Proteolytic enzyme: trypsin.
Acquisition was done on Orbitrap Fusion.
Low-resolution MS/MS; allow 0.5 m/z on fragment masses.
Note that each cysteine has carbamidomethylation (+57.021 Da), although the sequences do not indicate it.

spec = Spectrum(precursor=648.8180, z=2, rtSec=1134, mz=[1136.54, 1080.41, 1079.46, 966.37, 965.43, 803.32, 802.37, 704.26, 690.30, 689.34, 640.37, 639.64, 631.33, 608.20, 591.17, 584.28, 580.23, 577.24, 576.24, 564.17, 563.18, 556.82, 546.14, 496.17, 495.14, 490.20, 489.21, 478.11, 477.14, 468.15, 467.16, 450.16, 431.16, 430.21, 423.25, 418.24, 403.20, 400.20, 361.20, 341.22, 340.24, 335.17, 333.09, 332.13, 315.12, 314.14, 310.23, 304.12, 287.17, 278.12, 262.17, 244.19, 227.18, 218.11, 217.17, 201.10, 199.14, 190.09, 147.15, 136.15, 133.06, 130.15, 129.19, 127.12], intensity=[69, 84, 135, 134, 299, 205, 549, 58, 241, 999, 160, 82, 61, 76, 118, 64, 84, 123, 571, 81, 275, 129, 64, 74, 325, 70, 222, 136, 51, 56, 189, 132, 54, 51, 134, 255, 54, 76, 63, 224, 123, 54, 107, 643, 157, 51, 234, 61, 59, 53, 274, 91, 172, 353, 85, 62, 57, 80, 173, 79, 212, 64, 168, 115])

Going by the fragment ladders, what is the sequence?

The 2+ precursor at m/z 648.8180 corresponds to a neutral mass of 1295.621 Da.

y-ion ladder, read starting at the C-terminus, from H2O plus a proton (19.018):
y1 147.15: +128.13 = K/Q
y2 262.17: +115.02 = D
y3 361.20: +99.03 = V
y4 418.24: +57.04 = G
y5 489.21: +70.97 = A
y6 576.24: +87.03 = S
y7 689.34: +113.10 = L/I
y8 802.37: +113.03 = L/I
y9 965.43: +163.06 = Y
y10 1079.46: +114.03 = N
y11 1136.54: +57.08 = G
From the last y ion to the intact peptide (MH+): 160.09 = C(+57.02)

Take a proton (1.007) as the start and read the b series from the N-terminus:
b2 218.11: +217.10 = perhaps C(+57.02) + G (order unknown)
b3 332.13: +114.02 = N
b4 495.14: +163.01 = Y
b5 608.20: +113.06 = L/I

Peptide match CGNYILSAGVDK; calc. mass 1295.618 Da. The mass differences alone cannot distinguish L from I or K from Q.

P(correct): 99%
What each peak is: 689.34 = y7, 332.13 = b3, 576.24 = y6, 802.37 = y8, 218.11 = b2, 495.14 = b4, 965.43 = y9, 262.17 = y2, 418.24 = y4, 690.30 = y7 isotope, 489.21 = y5, 133.06 = a1, 803.32 = y8 isotope, 467.16 = a4, 147.15 = y1, 129.19 = y1-H2O, 315.12 = b3-NH3, 478.11 = b4-NH3, 1079.46 = y10, 966.37 = y9 isotope, 577.24 = y6 isotope, 591.17 = b5-NH3, 244.19 = y2-H2O, 1080.41 = y10 isotope, 580.23 = a5, 639.64 = precursor-H2O++, 190.09 = a2, 136.15 = imm Y, 608.20 = b5, 400.20 = y4-H2O, 496.17 = b4 isotope, 490.20 = y5 isotope, 1136.54 = y11, 361.20 = y3, 304.12 = a3, 704.26 = b6-NH3, 314.14 = b3-H2O, 477.14 = b4-H2O